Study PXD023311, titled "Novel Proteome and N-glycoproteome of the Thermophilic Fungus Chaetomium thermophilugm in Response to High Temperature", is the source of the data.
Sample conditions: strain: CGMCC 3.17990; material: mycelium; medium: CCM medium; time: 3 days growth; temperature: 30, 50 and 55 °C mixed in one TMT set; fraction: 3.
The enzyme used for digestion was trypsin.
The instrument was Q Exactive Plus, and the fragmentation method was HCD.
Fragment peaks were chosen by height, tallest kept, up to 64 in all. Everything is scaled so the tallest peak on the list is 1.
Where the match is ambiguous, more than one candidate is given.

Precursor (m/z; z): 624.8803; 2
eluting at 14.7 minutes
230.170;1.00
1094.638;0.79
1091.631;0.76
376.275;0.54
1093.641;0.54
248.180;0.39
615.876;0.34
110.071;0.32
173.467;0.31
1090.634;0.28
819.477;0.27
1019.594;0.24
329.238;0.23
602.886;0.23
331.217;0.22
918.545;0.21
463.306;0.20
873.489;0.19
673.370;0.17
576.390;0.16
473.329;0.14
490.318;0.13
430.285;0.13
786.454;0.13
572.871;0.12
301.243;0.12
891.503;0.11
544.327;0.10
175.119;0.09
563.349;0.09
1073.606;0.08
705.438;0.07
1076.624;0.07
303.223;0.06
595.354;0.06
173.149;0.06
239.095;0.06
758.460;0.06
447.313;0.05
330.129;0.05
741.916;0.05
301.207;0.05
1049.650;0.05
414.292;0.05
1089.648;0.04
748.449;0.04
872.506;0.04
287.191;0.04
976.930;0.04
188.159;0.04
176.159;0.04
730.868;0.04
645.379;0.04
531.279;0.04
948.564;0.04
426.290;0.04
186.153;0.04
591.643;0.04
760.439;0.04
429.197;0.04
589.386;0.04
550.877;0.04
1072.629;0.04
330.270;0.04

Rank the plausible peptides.
- (+229.16)-TVNELSK(+229.16)	99%

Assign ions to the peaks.
tag ion at 230.170 | y1+ at 376.275 | prec-H2O++ at 615.876 | y5+ at 819.477 | b1+ at 331.217 | y6+ at 918.545 | y2+ at 463.306 | b6+ at 873.489 | b4+ at 673.370 | y3+ at 576.390 | b2+ at 430.285 | b5+ at 786.454 | b3+ at 544.327 | y4+ at 705.438 | a1+ at 303.223 | a5+ at 758.460 | a4+ at 645.379

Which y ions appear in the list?
y1, y2, y3, y4, y5 and y6.